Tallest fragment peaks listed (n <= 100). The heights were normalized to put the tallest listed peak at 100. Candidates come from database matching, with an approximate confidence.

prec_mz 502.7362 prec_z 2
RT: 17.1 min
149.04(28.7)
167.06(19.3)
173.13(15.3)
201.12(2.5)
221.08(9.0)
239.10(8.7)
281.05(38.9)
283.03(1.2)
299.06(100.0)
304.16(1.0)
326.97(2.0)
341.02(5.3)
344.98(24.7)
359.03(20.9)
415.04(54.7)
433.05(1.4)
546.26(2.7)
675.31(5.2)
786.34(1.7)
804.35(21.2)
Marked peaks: 173.13: a(2); 201.12: b(2); 304.16: y(2); 546.26: y(4); 675.31: y(5); 786.34: y(6)-H2O; 804.35: y(6)
Proposed peptide: SIEENQER
Probability correct: 0.90
Elemental formula: C39H65N13O18
Calculated mass: 1003.4571 Da
Explained intensity: 14%
Backbone bonds with an ion: 4 of 7
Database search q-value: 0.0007
Order taken from the database: S1-I2, N5-Q6, E7-R8

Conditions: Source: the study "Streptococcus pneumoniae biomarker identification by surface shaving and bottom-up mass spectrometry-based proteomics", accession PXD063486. Organism(s): Streptococcus pneumoniae. Experimental condition: strain: CCUG 17113; material: intact cells (surface-shaved peptides); medium: Columbia agar with 5% horse blood; time: 18 h (stationary phase); extract: trypsin surface shaving; method: Orbitrap Fusion Lumos, DDA. Proteolysis was carried out with trypsin.